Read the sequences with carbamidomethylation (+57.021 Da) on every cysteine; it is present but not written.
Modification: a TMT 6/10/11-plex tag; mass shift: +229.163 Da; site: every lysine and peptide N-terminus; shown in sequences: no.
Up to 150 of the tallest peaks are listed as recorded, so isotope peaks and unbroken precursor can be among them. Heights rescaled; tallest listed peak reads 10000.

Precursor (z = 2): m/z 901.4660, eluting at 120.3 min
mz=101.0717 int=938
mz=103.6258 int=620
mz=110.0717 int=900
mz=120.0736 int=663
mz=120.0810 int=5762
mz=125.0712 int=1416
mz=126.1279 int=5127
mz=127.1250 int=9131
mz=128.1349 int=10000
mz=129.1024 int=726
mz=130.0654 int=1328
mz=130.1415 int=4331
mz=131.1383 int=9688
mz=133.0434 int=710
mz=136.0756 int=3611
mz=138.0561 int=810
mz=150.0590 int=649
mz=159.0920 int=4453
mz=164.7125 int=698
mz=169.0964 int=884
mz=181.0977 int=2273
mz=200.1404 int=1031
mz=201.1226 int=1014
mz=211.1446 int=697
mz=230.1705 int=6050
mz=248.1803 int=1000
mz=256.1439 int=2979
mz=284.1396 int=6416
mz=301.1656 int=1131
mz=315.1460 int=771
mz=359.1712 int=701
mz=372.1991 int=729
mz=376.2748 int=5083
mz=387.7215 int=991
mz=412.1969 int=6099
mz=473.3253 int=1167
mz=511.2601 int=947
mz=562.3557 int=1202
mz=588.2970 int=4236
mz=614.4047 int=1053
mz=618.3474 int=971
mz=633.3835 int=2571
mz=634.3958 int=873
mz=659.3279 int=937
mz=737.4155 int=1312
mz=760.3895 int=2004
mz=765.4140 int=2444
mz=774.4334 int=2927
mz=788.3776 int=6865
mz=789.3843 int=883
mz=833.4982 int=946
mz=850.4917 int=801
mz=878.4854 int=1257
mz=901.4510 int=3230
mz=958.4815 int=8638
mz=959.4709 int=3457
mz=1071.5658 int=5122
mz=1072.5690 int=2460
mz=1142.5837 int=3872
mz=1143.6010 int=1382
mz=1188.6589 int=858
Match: GWDAEIGIAPWQVM (99%)
Cleavages seen: 7 of 13 | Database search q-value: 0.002 | Protein match: Prothrombin (F2, A0ABI7XSQ2) | Protein positions: 367-380 | Organism: Felis catus
Labelled peaks: 101.0717 -> imm Q, 126.1279 -> reporter ion, 127.1250 -> reporter ion, 128.1349 -> reporter ion, 130.1415 -> reporter ion, 131.1383 -> reporter ion, 150.0590 -> y1, 159.0920 -> imm W, 230.1705 -> tag ion, 359.1712 -> y3-H2O, 412.1969 -> internal-PWQ, 588.2970 -> b3, 659.3279 -> b4, 788.3776 -> b5, 789.3843 -> b5 iso1, 958.4815 -> b7, 1071.5658 -> b8, 1072.5690 -> b8 iso1, 1142.5837 -> b9, 1143.6010 -> y10

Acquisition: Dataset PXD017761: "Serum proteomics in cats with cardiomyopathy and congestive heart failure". Organism: Felis catus. Conditions of this sample: material: serum. Enzyme used for proteolysis: trypsin. Measured on Q Exactive.